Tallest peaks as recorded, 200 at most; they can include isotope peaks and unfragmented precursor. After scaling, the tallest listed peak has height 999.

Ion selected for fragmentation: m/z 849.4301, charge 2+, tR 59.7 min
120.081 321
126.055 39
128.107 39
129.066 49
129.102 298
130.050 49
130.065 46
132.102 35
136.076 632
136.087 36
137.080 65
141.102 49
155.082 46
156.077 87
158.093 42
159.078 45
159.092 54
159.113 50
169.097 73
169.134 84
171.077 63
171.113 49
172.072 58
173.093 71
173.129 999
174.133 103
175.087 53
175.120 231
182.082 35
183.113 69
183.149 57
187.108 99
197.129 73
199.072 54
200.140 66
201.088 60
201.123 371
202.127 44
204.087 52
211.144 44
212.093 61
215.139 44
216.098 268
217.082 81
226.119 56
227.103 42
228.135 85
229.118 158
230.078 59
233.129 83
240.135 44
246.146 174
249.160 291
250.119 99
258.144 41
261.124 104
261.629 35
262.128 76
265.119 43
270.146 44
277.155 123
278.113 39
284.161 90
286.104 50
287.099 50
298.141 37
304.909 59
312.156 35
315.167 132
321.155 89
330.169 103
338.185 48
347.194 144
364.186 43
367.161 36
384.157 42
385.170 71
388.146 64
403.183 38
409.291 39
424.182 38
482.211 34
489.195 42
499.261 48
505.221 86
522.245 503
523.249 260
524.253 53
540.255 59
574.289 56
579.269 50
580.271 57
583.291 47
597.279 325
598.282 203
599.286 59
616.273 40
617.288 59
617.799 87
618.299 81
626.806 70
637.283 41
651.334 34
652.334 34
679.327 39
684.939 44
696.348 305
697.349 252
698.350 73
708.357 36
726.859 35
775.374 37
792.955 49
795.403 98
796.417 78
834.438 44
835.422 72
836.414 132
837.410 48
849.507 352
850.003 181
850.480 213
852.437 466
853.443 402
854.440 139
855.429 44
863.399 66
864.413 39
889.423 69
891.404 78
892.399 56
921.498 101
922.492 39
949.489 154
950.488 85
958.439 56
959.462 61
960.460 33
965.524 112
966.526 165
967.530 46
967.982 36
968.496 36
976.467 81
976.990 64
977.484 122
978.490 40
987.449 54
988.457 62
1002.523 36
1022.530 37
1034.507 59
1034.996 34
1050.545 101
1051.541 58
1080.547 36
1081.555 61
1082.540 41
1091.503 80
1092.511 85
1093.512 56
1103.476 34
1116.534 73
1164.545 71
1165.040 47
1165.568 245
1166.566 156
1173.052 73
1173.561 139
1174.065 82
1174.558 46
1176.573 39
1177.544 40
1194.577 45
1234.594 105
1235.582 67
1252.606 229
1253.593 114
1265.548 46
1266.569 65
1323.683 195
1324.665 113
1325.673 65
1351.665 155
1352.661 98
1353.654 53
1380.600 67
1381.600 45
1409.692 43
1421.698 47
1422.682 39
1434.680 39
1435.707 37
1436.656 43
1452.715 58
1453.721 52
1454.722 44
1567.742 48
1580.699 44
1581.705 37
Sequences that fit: {"YLSMRGQLTDSVTNL": 0.99}
Modifications: none
Monoisotopic mass: 1696.8454 Da
Taxon: Hermetia illucens
Residues whose order the peaks leave open: Y1-L2, M4-R5
Ion assignments: {"132.102": "y1", "136.076": "imm. Y", "137.080": "imm. Y iso1", "228.135": "y2-H2O", "229.118": "y2-NH3", "246.146": "y2", "249.160": "a2", "277.155": "b2", "315.167": "internal-VTN", "330.169": "y3-NH3", "347.194": "y3", "364.186": "b3", "403.183": "internal-TDSV", "574.289": "b10-H2O^2", "583.291": "b10^2", "617.799": "b11-H2O^2", "618.299": "b11-H2O^2 iso1", "626.806": "b11^2", "651.334": "b5", "708.357": "b6", "726.859": "b13^2", "775.374": "b14-NH3^2", "836.414": "b7", "921.498": "a8", "949.489": "b8", "950.488": "b8 iso1", "1050.545": "b9", "1051.541": "b9 iso1", "1165.568": "b10", "1166.566": "b10 iso1", "1234.594": "b11-H2O", "1235.582": "b11-NH3", "1252.606": "b11", "1323.683": "a12", "1351.665": "b12", "1352.661": "b12 iso1", "1353.654": "b12 iso2", "1421.698": "y13", "1435.707": "b13-NH3", "1452.715": "b13", "1453.721": "b13 iso1", "1454.722": "b13 iso2"}

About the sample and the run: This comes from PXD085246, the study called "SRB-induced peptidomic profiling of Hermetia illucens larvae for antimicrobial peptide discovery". Sample species: Hermetia illucens. The samples were not digested with a protease. Mass spectrometer Q Exactive HF-X, fragmentation HCD.